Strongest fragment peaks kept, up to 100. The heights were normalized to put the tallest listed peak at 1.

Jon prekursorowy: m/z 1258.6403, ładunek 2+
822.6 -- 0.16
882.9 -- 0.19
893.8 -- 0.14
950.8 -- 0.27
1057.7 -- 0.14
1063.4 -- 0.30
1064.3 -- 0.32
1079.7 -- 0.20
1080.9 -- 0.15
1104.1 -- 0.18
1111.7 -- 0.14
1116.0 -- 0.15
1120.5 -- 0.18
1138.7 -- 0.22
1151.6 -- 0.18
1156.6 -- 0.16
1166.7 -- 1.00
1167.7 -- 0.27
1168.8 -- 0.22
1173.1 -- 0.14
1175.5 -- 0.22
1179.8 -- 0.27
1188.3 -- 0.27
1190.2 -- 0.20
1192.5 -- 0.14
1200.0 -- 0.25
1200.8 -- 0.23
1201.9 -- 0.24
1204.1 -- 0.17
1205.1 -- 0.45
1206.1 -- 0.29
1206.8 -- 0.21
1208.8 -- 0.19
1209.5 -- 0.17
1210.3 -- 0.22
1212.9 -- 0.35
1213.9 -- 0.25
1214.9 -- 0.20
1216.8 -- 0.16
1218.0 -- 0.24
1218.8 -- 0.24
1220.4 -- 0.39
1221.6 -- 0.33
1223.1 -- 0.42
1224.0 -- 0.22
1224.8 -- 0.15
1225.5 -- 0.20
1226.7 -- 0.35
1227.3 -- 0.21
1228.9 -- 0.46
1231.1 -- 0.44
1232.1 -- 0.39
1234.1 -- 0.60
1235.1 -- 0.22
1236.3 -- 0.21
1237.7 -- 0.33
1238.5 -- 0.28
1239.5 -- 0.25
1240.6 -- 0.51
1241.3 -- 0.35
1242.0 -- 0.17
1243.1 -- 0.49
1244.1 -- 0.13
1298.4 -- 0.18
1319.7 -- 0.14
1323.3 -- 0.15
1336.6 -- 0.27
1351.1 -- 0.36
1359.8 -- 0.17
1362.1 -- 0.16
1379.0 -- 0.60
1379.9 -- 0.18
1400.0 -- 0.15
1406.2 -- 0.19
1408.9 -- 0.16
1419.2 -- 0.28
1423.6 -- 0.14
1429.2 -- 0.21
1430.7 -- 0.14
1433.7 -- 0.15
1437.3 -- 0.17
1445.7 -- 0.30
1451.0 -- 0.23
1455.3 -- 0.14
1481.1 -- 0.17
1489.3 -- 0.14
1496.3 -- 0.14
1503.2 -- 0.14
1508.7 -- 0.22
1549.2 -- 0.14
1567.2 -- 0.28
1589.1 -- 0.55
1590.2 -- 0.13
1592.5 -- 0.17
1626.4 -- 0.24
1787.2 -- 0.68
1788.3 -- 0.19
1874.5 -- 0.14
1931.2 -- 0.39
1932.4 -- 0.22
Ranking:
* NAISSLGSPTPILVSEGANTM(ox)DIGR - good
Formula: C105H178N30O39S; Intensity explained: 25%; Backbone bonds with an ion: 10 of 24; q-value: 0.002; Order taken from the database: A2-L6, G7-S8, P9-T10, P11-I12, L13-V14, N19-R25
Fragment annotation: 822.6 (y7) | 893.8 (y8) | 950.8 (y9) | 1079.7 (y10) | 1138.7 (b12) | 1166.7 (y11) | 1167.7 (y11+i) | 1201.9 (y24^2) | 1351.1 (b14) | 1379.0 (y13) | 1379.9 (y13+i) | 1549.2 (b16-H2O) | 1567.2 (b16) | 1589.1 (y15) | 1590.2 (y15+i) | 1787.2 (y17) | 1788.3 (y17+i) | 1931.2 (y19) | 1932.4 (y19+i)

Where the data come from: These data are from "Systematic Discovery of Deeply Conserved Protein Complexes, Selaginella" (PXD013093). Taxonomy: Selaginella moellendorffii. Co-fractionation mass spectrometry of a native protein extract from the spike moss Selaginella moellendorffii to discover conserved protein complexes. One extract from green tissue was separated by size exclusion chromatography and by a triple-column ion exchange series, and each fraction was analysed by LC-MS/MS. Sample conditions: run type: fraction series; material: green tissue; extract: native protein extract, size exclusion chromatography; fraction: SEC fraction 20. The digesting enzyme was trypsin. The instrument was Orbitrap Fusion Lumos. The fragment scans are low resolution (about ±0.5 m/z).